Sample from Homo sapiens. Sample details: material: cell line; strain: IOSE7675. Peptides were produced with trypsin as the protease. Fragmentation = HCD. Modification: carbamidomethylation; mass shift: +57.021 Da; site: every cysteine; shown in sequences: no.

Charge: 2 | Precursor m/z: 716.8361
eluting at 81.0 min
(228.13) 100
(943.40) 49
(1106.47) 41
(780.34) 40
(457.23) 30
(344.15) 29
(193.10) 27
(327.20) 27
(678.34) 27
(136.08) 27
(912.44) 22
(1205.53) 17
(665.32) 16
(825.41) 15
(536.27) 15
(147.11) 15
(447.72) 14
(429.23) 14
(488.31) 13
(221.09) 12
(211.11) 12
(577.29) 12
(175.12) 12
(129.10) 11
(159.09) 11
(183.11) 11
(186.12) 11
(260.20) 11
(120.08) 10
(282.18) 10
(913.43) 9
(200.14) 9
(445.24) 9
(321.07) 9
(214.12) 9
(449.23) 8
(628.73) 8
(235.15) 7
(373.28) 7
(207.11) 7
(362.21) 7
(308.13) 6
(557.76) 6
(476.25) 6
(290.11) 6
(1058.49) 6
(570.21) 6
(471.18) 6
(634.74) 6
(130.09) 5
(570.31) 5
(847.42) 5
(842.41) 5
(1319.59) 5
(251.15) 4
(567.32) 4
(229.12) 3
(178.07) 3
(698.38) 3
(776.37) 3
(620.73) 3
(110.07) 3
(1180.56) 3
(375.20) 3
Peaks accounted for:
147.11 y(1)
362.21 y(3)
449.23 y(4)
536.27 y(5)
665.32 y(6)
780.34 y(7)
943.40 y(8)
1106.47 y(9)
1205.53 y(10)
1319.59 y(11)
228.13 b(2)
327.20 b(3)
129.10 y(1)-H2O
130.09 y(1)-NH3
211.11 b(2)-NH3
200.14 a(2)
186.12 int. NV-CO
214.12 int. NV
136.08 immonium Y
Proposed peptide: INVYYN[+0.9840]ESSSQK (prob. 99%)
Calculated mass: 1431.6518 Da; Error: +4.1 ppm; Cleavages seen: 10 of 11; Protein: Tubulin beta-6 chain (TUBB6, Q9BUF5); Location: 47-58; Taxon: Homo sapiens; Measured neutral mass: 1431.658 Da; Residues whose order the peaks leave open: S10-Q11